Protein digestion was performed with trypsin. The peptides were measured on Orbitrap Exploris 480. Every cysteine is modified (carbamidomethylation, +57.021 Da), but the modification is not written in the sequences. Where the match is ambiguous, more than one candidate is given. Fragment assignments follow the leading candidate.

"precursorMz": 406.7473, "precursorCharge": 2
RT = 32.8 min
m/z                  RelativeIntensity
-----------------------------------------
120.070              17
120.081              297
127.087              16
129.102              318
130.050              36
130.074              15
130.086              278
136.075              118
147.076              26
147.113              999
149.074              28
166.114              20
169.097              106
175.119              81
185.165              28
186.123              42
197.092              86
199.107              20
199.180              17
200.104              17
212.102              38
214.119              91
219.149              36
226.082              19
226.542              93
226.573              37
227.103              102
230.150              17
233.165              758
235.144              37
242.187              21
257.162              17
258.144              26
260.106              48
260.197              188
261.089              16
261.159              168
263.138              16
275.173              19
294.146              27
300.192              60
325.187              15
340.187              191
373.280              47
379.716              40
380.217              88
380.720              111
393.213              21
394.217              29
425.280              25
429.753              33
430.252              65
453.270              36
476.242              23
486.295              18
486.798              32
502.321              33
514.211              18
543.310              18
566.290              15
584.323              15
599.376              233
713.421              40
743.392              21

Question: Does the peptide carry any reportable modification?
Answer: No, nothing to report.

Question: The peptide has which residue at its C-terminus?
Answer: K (lysine).

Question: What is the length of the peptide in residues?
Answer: 7 amino acid residues.

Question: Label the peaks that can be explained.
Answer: 147.113 [y_1 +K] | 260.197 [y_2 +L] | 373.280 [y_3 +I] | 502.321 [y_4 +E] | 599.376 [y_5 +P] | 300.192 [y_5++] | 713.421 [y_6 +N] | 214.119 [b_2 +VN] | 129.102 [y_1-H2O] | 130.086 [y_1-NH3] | 242.187 [y_2-H2O] | 197.092 [b_2-NH3] | 294.146 [b_3-NH3] | 186.123 [a_2] | 340.187 [internal-PEI] | 453.270 [internal-PEIL]

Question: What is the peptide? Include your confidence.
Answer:
* VNPEILK (prob. 99%)

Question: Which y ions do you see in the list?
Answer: y1, y2, y3, y4, y5 and y6.

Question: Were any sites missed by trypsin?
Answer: No.

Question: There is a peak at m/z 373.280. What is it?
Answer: Peak at m/z 373.280, assigned y_3: the last 3 residues (ILK), charge 1+.

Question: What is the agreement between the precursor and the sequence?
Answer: Referenced to the computed m/z of 406.7475, the error is -0.4 ppm.